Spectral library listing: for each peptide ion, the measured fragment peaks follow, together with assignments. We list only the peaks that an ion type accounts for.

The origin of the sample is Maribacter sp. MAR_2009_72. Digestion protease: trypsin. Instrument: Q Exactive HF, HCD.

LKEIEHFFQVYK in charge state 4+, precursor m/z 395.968
(110.072 21%) immonium H
(120.081 100%) immonium F
(129.102 63%) y1-H2O
(130.086 24%) y1-NH3
(136.076 36%) immonium Y
(147.113 37%) y1
(205.125 3%) y3 2+
(242.186 6%) b2
(249.097 4%) int. EH-H2O
(267.110 4%) int. EH
(285.134 5%) int. HF
(292.164 6%) y2-H2O
(293.150 2%) y2-NH3
(310.176 38%) y2
(343.233 3%) a3
(366.703 2%) b6-H2O 2+
(371.227 4%) b3
(375.710 8%) b6 2+
(409.245 10%) y3
(449.241 5%) b7 2+
(520.276 13%) y4-NH3
(522.778 4%) b8 2+
(597.305 2%) y9-NH3 2+
(667.340 2%) y5-NH3
(732.408 3%) b6-H2O
(750.415 12%) b6
(814.419 3%) y6-NH3
(897.481 4%) b7
ID confidence: 0.99